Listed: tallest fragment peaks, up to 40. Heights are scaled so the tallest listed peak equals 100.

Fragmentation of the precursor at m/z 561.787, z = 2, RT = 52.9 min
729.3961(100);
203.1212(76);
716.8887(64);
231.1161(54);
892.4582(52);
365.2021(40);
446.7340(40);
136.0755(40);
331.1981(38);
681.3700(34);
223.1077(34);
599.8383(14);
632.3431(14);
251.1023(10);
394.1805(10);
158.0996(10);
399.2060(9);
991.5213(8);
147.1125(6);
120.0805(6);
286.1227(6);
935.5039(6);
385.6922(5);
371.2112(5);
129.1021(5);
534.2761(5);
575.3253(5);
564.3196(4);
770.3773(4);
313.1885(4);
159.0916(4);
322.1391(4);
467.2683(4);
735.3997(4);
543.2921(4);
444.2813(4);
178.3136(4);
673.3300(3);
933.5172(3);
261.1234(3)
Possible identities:
#1 MVYPGMIPSK (99%)
Chemical formula: C51H83N11O13S2; Calculated mass: 1121.5613 Da; Explained intensity: 69%; Bonds covered: 8 of 9; Neutral mass: 1121.559 Da; Order not fixed by the main ion series: P8-S9
Fragment matches: 729.3961 y7, 203.1212 a2, 231.1161 b2, 892.4582 y8, 365.2021 y7++, 446.7340 y8++, 136.0755 Y immonium, 331.1981 y3, 632.3431 y6, 394.1805 b3, 399.2060 int(PGMI), 991.5213 y9, 147.1125 y1, 286.1227 int(PGM), 129.1021 y1-H2O, 575.3253 y5, 313.1885 y3-H2O, 444.2813 y4, 261.1234 int(YP)

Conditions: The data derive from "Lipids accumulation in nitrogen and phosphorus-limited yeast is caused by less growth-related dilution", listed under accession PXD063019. Species listed for the study: Yarrowia lipolytica and Rhodotorula toruloides. Proteolysis: trypsin. How were the ions fragmented? By HCD.